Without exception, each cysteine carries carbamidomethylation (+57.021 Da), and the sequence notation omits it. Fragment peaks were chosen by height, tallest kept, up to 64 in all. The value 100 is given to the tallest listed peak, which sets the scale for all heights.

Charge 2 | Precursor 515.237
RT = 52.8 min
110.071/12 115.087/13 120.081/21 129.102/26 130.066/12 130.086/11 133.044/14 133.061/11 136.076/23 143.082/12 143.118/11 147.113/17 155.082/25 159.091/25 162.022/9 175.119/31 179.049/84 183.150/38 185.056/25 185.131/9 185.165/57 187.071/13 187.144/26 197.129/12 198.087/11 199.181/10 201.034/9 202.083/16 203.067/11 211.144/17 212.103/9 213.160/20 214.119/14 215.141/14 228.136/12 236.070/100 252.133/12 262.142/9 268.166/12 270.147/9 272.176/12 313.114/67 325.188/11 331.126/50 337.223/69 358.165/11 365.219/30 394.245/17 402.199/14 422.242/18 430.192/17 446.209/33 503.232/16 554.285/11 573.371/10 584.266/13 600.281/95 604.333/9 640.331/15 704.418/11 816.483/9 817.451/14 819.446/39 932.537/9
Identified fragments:
| m/z | ion |
|---|---|
| 133.044 | imm C(cam) |
| 179.049 | y1 |
| 185.056 | b2-H2O |
| 203.067 | b2 |
| 236.070 | y2 |
| 252.133 | internal PGP |
| 268.166 | internal GPI |
| 313.114 | b3-H2O |
| 325.188 | internal QVP |
| 331.126 | b3 |
| 365.219 | internal PGPI |
| 402.199 | a4 |
| 422.242 | internal PGPIG |
| 430.192 | b4 |
| 446.209 | y4 |
| 503.232 | y5 |
| 584.266 | b6 |
| 600.281 | y6 |
Ranked matches:
#1 DSQVPGPIGC [almost certain]
Modifications: only the fixed ones | Calculated mass: 1028.4597 Da | Source protein: Basement membrane-specific heparan sulfate proteoglycan core protein (HSPG2, P98160) | Residues: 1266-1275 | Protein's organism: Homo sapiens | Neutral mass: 1028.459 Da | Order taken from the database: D1-S2, P7-I8

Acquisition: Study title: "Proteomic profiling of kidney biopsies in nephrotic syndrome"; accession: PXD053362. The sample derives from Homo sapiens. Sample conditions: material: laser-microdissected kidney biopsy tissue (FFPE); clinical group: idiopathic nephrotic syndrome. Digestion: trypsin. The measurements used Orbitrap Exploris 480 as the mass spectrometer and HCD for fragmentation.